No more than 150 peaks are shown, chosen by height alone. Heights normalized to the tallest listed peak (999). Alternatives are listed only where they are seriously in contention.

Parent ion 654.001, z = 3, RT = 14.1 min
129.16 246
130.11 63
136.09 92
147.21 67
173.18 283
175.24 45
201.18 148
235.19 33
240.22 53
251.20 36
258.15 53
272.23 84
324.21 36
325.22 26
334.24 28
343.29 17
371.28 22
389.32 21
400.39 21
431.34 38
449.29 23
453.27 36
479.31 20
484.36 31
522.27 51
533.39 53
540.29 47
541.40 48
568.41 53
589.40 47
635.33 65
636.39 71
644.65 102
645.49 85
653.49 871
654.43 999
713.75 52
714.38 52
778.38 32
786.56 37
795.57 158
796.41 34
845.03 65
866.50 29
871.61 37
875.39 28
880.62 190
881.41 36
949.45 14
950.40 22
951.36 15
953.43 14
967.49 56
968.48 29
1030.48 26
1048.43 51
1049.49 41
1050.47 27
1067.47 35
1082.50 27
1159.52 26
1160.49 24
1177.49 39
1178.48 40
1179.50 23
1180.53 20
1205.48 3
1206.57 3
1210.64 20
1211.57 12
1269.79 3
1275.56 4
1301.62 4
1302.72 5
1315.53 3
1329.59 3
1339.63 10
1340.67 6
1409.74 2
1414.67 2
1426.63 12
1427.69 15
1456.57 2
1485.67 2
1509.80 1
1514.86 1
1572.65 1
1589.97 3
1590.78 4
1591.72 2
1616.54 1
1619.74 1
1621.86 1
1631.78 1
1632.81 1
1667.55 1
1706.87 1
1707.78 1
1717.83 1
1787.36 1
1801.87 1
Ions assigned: y1-18 129.16; imm Y 136.09; y1 147.21; a2 173.18; b2 201.18; y2-17 258.15; b3 272.23; a4 343.29; b4 371.28; y3 431.34; y8(2+) 484.36; y4 568.41; y12(2+) 713.75; y13-18(2+) 786.56; y13(2+) 795.57; y14(2+) 845.03; y7 866.50; y15-18(2+) 871.61; y15(2+) 880.62; y8 967.49; y8 13C 968.48; y9 1082.50; y10 1210.64; y10 13C 1211.57; y11 1339.63; y11 13C 1340.67; y12 1426.63
Sequence: TVAVYSEQDTGQIHRQK
Confidence in the match: secure
Modified residues: none; Calculated mass: 1958.9810 Da; Share of listed intensity explained: 35%; Observed mass: 1958.981 Da; Order not fixed by the main ion series: T1-V2, G11-I13, R15-Q16

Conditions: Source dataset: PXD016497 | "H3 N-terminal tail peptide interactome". Sample species: Xenopus laevis. Conditions of this sample: material: egg extract; extract: biotinylated H3.3 N-terminal tail peptide pull-down, streptavidin beads. Protein cleavage by trypsin. Tandem mass spectra were obtained on Orbitrap Fusion by means of HCD fragmentation. The fragment scans are low resolution (about ±0.5 m/z).